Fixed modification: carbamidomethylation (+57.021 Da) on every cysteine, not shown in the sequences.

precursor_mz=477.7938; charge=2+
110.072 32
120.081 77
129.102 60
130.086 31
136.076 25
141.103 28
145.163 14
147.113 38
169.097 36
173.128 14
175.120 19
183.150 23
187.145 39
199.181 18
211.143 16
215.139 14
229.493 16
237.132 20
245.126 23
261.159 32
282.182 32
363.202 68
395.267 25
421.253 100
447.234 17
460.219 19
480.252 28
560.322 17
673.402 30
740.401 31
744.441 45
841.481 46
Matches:
- LPALLWNK, probability 0.99
PTMs: none
Formula: C47H75N11O10
Mass error: +3.4 ppm
Intensity explained: 56%
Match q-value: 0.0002
Precursor neutral mass: 953.573 Da
Residues whose order the peaks leave open: none
Marked peaks:
mz,ion
129.10,y1-H2O
130.09,y1-NH3
141.10,internal-PA-CO
147.11,y1
169.10,internal-PA
183.15,a2
211.14,b2
261.16,y2
282.18,b3
395.27,b4
421.25,y7^2
447.23,y3
560.32,y4
673.40,y5
744.44,y6
841.48,y7

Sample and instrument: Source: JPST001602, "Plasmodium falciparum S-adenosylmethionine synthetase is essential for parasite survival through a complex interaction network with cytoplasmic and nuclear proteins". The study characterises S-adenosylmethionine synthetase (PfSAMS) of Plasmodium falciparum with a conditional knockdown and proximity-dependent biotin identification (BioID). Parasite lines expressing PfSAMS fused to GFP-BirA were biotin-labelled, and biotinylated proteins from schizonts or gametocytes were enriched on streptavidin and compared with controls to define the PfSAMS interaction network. Biotin labelling (50 µM); streptavidin bead enrichment; SP3 tryptic digestion; nanoLC on HSS-T3 C18 with a 40-min gradient; Orbitrap Exploris 480 positive-mode DDA Top10; label-free quantification in MaxQuant; three technical replicates. Sample details: organism: Plasmodium falciparum; strain: NF54; extract: streptavidin pull-down of biotinylated proteins; method: nanoLC-MS/MS Orbitrap Exploris 480 DDA positive mode. Peptides were generated by digestion with trypsin. Ion dissociation was performed by HCD.